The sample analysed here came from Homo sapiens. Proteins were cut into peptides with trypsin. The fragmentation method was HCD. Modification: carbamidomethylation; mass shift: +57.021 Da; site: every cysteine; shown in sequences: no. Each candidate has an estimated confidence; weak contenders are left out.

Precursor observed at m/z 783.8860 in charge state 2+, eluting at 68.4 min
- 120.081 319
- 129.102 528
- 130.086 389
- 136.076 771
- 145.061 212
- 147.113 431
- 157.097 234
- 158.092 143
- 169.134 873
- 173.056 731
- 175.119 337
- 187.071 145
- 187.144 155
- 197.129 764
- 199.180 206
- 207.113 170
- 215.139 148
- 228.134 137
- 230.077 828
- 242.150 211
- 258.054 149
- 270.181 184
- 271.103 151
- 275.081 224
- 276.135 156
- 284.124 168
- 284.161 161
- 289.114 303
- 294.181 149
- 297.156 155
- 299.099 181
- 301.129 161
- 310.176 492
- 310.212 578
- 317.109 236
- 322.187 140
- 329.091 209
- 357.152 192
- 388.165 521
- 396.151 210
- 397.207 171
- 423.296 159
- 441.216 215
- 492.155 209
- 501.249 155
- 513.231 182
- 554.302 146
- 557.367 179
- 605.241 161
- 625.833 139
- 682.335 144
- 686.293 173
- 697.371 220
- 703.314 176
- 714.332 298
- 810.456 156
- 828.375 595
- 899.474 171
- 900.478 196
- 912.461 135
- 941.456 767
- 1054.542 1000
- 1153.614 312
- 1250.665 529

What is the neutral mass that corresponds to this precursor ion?
1565.757 Da, where the mass equals 2 times (m/z − 1.00728).

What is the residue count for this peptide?
13 residues.

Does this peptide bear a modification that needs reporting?
Yes, the peptide carries carbamylation on the N-terminus.

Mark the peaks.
{"147.113": "y_1", "310.176": "y_2", "441.216": "y_3", "554.302": "y_4", "714.332": "y_5", "828.375": "y_6", "941.456": "y_7", "1054.542": "y_8", "1153.614": "y_9", "1250.665": "y_10", "625.833": "y_10^2", "173.056": "b_1", "230.077": "b_2", "317.109": "b_3", "513.231": "b_5", "129.102": "y_1-18", "130.086": "y_1-17", "299.099": "b_3-18", "396.151": "b_4-18", "145.061": "a_1", "289.114": "a_3", "169.134": "internal PV-28", "197.129": "internal PV", "228.134": "internal LN", "275.081": "internal NC", "284.161": "internal SPV", "310.212": "internal PVL", "388.165": "internal LNC", "423.296": "internal PVLL", "501.249": "internal LLNC", "697.371": "internal PVLLNC", "136.076": "Y immonium"}

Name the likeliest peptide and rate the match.
1. (+43.01)-EGSPVLLNCLMYK 0.99

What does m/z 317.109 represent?
The ion at m/z 317.109 is b_3, corresponding to the first 3 residues (EGS), charge 1+.